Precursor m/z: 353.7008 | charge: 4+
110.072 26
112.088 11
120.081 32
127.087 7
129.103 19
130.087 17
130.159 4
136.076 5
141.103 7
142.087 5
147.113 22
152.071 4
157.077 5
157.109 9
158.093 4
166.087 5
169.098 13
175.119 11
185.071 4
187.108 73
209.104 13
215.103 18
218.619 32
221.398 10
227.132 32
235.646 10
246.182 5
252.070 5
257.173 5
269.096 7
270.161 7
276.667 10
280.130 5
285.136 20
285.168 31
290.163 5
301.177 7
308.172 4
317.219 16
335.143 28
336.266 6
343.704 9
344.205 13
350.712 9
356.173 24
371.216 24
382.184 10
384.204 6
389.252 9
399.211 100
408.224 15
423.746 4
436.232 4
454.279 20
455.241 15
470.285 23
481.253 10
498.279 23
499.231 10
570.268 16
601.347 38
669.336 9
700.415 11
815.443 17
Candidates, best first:
#1 RQNVVDVFHAVK - 99%
Modified residues: none; Mass error: +0.6 ppm; Bond coverage: 10 of 11; From protein: Receptor-type tyrosine-protein phosphatase kappa (PTPRK, Q15262); Protein positions: 1398-1409; Stretches of unproven order: R1-Q2
Annotation: 399.211 is b3; 187.108 is internal VD-CO; 601.347 is y5; 120.081 is F immonium; 285.168 is b2; 110.072 is H immonium; 356.173 is internal FHA; 371.216 is a3; 498.279 is b4; 470.285 is a4; 147.113 is y1; 454.279 is y4; 285.136 is internal FH; 129.103 is y1-H2O; 215.103 is internal VD; 815.443 is y7; 130.087 is y1-NH3; 317.219 is y3; 408.224 is y7++; 455.241 is internal VFHA; 209.104 is internal HA; 112.088 is R-NH3 immonium; 700.415 is y6; 499.231 is internal DVFH; 382.184 is b3-NH3; 481.253 is b4-NH3; 350.712 is y6++; 301.177 is y5++; 384.204 is internal VFH; 246.182 is y2; 257.173 is a2; 308.172 is internal HAV

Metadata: The material is from Homo sapiens. Enzyme used for proteolysis: trypsin. Fragmentation used: HCD.